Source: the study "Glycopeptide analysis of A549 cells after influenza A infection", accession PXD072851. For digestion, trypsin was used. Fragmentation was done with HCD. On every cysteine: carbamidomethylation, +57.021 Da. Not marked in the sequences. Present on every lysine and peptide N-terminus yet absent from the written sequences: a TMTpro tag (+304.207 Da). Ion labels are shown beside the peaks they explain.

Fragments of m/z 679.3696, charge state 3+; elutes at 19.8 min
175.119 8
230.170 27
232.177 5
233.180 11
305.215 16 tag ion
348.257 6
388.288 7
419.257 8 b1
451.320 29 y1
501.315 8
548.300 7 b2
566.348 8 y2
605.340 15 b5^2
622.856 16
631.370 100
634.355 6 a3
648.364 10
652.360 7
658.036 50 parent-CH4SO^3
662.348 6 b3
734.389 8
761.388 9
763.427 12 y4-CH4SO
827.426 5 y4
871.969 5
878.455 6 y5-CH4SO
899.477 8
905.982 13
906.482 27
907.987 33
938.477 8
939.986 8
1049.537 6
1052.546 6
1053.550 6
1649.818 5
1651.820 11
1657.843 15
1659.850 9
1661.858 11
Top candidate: NENKDNM(+15.99)DK, probability 0.99
Formula: C66[13C]21H145N17[15N]6O29S; Calculated monoisotopic mass: 2035.0826 Da; Precursor mass error: +2.1 ppm; Precursor neutral mass: 2035.087 Da; Residues whose order the peaks leave open: K4-D5, N6-M7